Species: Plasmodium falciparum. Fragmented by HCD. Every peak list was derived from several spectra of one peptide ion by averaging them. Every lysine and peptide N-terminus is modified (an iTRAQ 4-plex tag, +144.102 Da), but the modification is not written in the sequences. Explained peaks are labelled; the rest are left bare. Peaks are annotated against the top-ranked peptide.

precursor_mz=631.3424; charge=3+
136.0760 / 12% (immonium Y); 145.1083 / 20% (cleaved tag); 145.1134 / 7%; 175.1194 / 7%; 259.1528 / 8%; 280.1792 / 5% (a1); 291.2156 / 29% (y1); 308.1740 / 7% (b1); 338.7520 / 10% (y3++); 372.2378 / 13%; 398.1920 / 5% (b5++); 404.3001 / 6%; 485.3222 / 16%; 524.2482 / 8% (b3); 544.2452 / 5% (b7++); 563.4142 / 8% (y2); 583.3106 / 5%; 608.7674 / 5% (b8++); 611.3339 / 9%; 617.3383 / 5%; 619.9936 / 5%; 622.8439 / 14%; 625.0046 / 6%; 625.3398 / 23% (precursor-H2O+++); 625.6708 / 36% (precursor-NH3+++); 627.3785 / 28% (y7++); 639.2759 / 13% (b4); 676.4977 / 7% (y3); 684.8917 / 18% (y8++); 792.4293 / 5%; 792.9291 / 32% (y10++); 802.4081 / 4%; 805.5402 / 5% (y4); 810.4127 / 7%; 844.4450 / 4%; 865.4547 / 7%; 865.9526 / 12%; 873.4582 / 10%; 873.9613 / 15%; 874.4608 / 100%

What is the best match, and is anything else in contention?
{"YSEDRYEEIKK": "confident"}

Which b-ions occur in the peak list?
b1, b3, b4, b5, b7 and b8.

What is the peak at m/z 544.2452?
m/z 544.2452: b7++, the first 7 residues (YSEDRYE), charge 2+.

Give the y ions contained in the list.
y1, y2, y3, y4, y7, y8 and y10.